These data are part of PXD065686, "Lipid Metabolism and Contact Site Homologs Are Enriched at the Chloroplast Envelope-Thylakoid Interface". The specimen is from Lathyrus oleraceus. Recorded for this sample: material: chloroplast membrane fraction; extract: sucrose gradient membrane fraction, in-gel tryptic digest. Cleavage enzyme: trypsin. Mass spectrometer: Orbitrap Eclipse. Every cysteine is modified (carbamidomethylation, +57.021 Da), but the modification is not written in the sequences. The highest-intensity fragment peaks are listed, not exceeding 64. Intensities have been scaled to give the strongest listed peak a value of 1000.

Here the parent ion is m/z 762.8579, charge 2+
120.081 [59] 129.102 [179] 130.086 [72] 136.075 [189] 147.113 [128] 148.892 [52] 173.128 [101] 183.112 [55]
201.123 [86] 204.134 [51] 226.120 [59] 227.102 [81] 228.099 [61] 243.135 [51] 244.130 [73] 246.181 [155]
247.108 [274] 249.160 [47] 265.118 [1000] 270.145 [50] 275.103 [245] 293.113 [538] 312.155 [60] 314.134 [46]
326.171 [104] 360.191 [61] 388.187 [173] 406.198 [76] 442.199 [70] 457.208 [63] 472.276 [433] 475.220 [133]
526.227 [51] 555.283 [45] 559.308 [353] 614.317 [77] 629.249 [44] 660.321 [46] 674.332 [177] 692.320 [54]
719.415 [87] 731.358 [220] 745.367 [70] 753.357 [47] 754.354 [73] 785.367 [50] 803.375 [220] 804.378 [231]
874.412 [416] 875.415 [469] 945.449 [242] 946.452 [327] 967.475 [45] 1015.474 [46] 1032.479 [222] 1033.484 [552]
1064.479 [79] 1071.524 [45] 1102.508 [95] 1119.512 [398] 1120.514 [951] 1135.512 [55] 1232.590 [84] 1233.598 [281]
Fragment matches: y_1 (147.113), y_2 (246.181), y_4 (472.276), y_5 (559.308), y_6 (674.332), y_7 (803.375), y_8 (874.412), y_9 (945.449), y_10 (1032.479), y_11 (1119.512), y_12 (1232.590), b_2 (293.113), b_3 (406.198), y_1-H2O (129.102), y_1-NH3 (130.086), y_7-H2O (785.367), b_2-H2O (275.103), b_3-H2O (388.187), b_4-H2O (475.220), a_2 (265.118), internal LS-CO (173.128), internal LS-H2O (183.112), internal LS (201.123), internal PE (227.102), internal SPE (314.134), internal PEV (326.171), immonium Y (136.075)
Peptide call: EYLSSAAEN[Deamidated]SPEVK [99%]
PTMs: deamidation on N9
Molecular formula: C65H101N15O27
Error: +1.4 ppm
Cleavages seen: 11 of 13
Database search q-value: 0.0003
Precursor neutral mass: 1523.701 Da
Residues whose order the peaks leave open: E1-Y2, P11-E12